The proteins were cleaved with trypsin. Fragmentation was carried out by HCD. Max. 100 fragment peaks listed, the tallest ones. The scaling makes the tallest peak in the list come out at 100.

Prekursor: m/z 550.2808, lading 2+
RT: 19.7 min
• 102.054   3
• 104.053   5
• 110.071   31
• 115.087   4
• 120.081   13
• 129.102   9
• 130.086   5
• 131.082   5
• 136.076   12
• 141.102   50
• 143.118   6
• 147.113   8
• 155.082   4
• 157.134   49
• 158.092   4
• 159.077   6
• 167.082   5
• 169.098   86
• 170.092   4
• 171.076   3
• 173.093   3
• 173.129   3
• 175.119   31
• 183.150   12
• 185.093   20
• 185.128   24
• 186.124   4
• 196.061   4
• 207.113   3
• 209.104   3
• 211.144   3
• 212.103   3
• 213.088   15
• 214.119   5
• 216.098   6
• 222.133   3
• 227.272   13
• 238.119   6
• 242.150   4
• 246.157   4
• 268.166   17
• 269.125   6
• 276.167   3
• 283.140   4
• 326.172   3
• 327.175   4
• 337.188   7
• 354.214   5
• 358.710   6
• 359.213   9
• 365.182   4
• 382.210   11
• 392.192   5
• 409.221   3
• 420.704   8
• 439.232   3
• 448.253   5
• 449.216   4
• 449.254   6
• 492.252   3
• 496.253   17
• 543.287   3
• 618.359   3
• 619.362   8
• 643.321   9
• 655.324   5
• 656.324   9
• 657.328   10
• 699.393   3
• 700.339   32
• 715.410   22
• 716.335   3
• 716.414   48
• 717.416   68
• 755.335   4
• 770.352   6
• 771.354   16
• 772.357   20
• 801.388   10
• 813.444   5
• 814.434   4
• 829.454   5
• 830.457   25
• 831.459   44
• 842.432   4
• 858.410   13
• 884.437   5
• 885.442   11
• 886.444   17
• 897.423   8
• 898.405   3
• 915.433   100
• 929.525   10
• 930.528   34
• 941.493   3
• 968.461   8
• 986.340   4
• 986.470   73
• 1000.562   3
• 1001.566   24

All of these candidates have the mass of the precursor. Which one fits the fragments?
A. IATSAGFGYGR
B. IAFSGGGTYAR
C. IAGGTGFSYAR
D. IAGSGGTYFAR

Option C, IAGGTGFSYAR. Looking at matched b and y ions, we get 5 for A, 6 for B, 12 for C and 8 for D.

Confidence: firm
Fragment matches:
| m/z | ion |
|---|---|
| 175.119 | y1 |
| 246.157 | y2 |
| 409.221 | y3 |
| 496.253 | y4 |
| 643.321 | y5 |
| 700.339 | y6 |
| 801.388 | y7 |
| 858.410 | y8 |
| 915.433 | y9 |
| 986.470 | y10 |
| 185.128 | b2 |
| 242.150 | b3 |
| 158.092 | y1-NH3 |
| 392.192 | y3-NH3 |
| 420.704 | y8-H2O^2 |
| 897.423 | y9-H2O |
| 898.405 | y9-NH3 |
| 449.216 | y9-H2O^2 |
| 968.461 | y10-H2O |
| 382.210 | b5-H2O |
| 439.232 | b6-H2O |
| 157.134 | a2 |
| 216.098 | GGT internal |
| 120.081 | immonium F |
| 136.076 | immonium Y |